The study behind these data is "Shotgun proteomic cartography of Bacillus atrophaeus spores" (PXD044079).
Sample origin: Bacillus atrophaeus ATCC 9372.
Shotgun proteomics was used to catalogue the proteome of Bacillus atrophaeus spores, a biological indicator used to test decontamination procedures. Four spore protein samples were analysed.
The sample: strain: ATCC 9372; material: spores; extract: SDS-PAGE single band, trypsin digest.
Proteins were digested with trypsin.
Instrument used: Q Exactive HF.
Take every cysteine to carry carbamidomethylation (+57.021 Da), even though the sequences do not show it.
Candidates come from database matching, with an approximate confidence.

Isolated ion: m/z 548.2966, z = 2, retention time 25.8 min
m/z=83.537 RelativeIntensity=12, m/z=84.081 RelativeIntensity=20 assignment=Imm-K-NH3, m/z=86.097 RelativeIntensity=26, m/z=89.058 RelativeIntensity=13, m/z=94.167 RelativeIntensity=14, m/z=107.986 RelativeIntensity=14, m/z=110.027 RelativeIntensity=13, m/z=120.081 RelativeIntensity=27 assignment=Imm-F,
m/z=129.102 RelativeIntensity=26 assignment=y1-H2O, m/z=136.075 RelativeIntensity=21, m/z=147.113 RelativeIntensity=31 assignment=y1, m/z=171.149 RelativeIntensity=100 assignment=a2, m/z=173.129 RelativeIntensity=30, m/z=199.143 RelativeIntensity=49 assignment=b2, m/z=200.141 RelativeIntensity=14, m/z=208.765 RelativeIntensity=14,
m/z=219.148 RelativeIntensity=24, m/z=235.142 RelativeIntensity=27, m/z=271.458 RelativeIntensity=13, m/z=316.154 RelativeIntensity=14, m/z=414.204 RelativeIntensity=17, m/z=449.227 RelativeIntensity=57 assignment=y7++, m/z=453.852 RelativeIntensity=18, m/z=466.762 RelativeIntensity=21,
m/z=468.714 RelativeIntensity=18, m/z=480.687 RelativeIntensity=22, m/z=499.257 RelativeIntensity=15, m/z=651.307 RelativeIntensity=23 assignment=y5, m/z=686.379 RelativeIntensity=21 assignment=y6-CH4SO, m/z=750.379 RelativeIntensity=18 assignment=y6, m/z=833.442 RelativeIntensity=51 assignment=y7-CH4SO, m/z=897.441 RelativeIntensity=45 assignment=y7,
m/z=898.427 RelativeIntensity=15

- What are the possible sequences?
  VVFVNKM[+15.9949]DK
Estimated probability: 99%

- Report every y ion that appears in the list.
  y1, y5, y6 and y7.

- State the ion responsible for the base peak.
  m/z 171.149 is labelled a2, which refers to the first 2 residues (VV), charge 1+, minus CO.